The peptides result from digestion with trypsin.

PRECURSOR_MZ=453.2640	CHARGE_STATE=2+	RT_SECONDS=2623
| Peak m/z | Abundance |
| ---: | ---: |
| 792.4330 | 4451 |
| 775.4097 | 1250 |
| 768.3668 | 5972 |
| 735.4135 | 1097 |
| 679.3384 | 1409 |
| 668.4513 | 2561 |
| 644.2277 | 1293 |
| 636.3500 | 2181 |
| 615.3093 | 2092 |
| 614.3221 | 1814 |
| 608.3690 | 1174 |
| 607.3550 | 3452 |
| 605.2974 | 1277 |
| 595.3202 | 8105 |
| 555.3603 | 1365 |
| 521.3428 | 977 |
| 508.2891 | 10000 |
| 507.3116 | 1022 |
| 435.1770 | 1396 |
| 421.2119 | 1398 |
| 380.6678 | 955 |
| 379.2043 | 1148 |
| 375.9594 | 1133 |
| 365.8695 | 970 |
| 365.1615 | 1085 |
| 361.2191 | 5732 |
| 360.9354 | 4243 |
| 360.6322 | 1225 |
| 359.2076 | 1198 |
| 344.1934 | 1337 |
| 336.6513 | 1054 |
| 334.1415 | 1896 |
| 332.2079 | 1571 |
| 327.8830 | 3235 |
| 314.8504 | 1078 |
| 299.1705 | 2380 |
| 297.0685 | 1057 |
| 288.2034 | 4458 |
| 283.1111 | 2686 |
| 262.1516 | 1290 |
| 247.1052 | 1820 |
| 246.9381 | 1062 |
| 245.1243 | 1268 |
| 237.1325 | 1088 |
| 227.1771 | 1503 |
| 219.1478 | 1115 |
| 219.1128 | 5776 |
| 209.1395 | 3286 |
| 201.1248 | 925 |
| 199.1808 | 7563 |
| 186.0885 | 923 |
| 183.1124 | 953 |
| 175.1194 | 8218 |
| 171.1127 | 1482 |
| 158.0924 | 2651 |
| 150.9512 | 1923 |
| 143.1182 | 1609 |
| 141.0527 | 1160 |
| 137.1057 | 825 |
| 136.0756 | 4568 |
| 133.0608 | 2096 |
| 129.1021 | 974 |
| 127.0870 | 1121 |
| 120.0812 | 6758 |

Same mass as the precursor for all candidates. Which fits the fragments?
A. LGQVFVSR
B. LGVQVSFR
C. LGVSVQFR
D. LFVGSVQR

LGQVFVSR (A). Tally of matched b and y ions: 9 for A, 6 for B, 5 for C and 2 for D.

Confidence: high
Fragment annotation: 120.08 [immonium F]; 143.12 [a2]; 158.09 [y1-NH3]; 171.11 [b2]; 175.12 [y1]; 245.12 [y2-NH3]; 262.15 [y2]; 299.17 [b3]; 344.19 [y3-NH3]; 359.21 [y6-H2O(2+)]; 361.22 [y3]; 508.29 [y4]; 607.36 [y5]; 735.41 [y6]; 775.41 [y7-NH3]; 792.43 [y7]